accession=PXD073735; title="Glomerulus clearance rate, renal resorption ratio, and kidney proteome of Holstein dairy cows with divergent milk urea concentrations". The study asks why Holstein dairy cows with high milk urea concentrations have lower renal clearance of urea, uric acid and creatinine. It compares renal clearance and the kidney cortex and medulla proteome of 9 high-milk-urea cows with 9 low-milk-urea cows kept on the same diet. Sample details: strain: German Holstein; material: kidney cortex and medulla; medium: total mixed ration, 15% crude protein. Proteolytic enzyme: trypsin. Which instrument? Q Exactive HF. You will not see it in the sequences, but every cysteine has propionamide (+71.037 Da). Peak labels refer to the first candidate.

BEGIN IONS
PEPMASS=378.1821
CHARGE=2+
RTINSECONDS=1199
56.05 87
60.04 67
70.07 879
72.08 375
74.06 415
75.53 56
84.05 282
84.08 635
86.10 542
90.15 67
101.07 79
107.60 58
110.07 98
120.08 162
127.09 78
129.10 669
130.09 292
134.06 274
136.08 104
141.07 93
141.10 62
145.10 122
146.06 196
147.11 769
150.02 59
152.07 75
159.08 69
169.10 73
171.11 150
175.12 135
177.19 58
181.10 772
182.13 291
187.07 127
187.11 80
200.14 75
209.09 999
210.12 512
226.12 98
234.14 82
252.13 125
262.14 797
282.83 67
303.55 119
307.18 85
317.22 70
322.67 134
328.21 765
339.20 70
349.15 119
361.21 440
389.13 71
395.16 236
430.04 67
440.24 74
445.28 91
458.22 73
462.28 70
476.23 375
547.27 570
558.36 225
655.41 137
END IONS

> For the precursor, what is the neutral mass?
754.350 Da, where the mass equals 2 times (m/z − 1.00728).

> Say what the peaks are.
imm(P) at 70.07, imm(V) at 72.08, a1 at 84.05, imm(K-17) at 84.08, imm(Q) at 101.07, y1-18 at 129.10, y1-17 at 130.09, internal PA-28 at 141.10, y1 at 147.11, internal AD-28 at 159.08, internal PA at 169.10, a2 at 181.10, internal AD at 187.07, b2 at 209.09, a3 at 252.13, y2 at 262.14, y6^2+ at 322.67, y3 at 361.21, b4 at 395.16, y4-18 at 458.22, y4 at 476.23, y5 at 547.27

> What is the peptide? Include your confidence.
[Gln->pyro-Glu]-QPADVDK
Probability correct: 99%